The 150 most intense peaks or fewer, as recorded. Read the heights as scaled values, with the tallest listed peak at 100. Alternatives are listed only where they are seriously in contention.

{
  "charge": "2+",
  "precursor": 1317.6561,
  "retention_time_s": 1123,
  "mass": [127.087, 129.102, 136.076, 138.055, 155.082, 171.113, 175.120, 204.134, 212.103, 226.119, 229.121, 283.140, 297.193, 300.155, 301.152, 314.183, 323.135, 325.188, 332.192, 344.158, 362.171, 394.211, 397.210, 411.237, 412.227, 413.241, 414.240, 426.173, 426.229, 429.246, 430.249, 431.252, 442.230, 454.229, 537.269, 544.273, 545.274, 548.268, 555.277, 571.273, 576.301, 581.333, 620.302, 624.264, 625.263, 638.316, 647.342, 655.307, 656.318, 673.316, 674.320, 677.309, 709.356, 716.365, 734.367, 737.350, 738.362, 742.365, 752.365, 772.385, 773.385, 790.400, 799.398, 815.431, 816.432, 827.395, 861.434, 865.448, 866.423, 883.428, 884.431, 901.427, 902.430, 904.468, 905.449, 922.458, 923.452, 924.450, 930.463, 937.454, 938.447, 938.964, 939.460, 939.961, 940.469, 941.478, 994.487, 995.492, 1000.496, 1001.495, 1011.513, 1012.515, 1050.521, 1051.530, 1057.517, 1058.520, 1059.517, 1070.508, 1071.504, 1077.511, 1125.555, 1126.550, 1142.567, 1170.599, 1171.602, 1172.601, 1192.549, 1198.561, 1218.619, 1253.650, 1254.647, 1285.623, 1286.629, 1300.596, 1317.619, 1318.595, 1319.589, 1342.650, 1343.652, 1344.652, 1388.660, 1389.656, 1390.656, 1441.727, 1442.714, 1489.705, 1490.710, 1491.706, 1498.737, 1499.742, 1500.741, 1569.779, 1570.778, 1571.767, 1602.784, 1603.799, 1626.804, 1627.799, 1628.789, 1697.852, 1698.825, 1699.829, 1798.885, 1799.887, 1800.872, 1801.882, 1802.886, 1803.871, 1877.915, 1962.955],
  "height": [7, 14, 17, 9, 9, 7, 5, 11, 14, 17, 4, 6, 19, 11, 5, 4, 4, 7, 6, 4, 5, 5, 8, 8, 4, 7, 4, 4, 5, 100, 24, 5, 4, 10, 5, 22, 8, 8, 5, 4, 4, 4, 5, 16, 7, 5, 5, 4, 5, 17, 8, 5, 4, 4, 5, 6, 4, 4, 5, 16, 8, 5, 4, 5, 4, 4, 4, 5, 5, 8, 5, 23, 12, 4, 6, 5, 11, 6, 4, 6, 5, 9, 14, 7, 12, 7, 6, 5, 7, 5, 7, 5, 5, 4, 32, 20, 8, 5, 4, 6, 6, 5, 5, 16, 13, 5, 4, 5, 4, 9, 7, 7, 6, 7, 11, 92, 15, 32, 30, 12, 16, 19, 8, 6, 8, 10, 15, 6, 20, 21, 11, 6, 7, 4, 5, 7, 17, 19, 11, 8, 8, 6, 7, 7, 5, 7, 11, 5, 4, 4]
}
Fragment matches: {"332.19": "y3", "548.27": "y5", "677.31": "y6", "790.40": "y7", "861.43": "y8", "1077.51": "y10", "1192.55": "y11", "1388.66": "y13", "1489.71": "y14", "1602.78": "y15", "1801.88": "y17", "901.43": "y17 2+", "994.49": "y19 2+", "171.11": "b2", "300.16": "b3", "413.24": "b4", "576.30": "b5", "647.34": "b6", "734.37": "b7", "904.47": "b9", "129.10": "y1-H2O", "314.18": "y3-H2O", "772.39": "y7-H2O", "716.37": "b7-H2O", "815.43": "b8-H2O", "1627.80": "b16-NH3", "136.08": "imm. Y", "773.39": "y7-H2O M+1", "816.43": "b8-H2O M+1", "1389.66": "y13 M+1", "1390.66": "y13 M+2", "1490.71": "y14 M+1", "1491.71": "y14 M+2", "1603.80": "y15 M+1", "1628.79": "b16-NH3 M+1", "1802.89": "y17 M+1"}
Sequence: AVEIYASVAQLTPVDSEALESEANK [very high]
Mods: none; Molecular formula: C114H184N28O43; Theoretical neutral mass: 2633.3072 Da; Share of listed intensity explained: 22%; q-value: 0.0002; Neutral mass: 2633.298 Da

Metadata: Experimental condition: strain: H9c2. enzyme=trypsin. Frag. method: HCD.